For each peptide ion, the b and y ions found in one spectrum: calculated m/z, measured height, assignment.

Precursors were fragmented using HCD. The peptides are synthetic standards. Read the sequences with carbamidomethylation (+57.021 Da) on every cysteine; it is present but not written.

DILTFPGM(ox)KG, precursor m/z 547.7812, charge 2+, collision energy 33
204.1343	80	y2
229.1183	659	b2
253.1256	30	y5++
326.6598	70	y6++
342.2024	140	b3
351.1697	50	y3
408.1911	60	y4
433.7257	20	y8++
443.2500	80	b4
505.2439	999	y5
652.3123	320	y6
753.3600	320	y7
866.4440	240	y8

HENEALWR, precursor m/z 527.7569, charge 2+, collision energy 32
175.1190	220	y1
267.1088	619	b2
361.1983	80	y2
381.1517	40	b3
474.2823	60	y3
545.3195	220	y4
581.2314	70	b5
674.3621	150	y5
694.3155	110	b6
788.4050	999	y6
880.3948	30	b7
917.4476	979	y7

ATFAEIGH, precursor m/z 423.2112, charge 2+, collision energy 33
156.0768	839	y1
173.0921	270	b2
213.0982	999	y2
320.1605	40	b3
326.1823	430	y3
337.1689	20	y6++
455.2249	270	y4
526.2620	639	y5
673.3304	230	y6

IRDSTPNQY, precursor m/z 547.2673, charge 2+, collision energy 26
182.0812	140	y1
270.1924	20	b2
310.1397	130	y2
335.6796	50	b6++
385.2194	10	b3
392.7010	190	b7++
424.1827	20	y3
456.7303	450	b8++
472.2514	40	b4
521.2354	340	y4
573.2991	999	b5
622.2831	10	y5
670.3519	10	b6
784.3948	430	b7
912.4534	220	b8

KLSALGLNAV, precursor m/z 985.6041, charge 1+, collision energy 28
242.1863	40	b2
303.1663	50	y3
329.2183	40	b3
400.2554	140	b4
473.2718	50	y5
513.3395	639	b5
570.3610	270	b6
586.3559	150	y6
657.3930	70	y7
683.4450	999	b7
744.4250	80	y8
797.4880	470	b8
857.5091	60	y9
868.5251	859	b9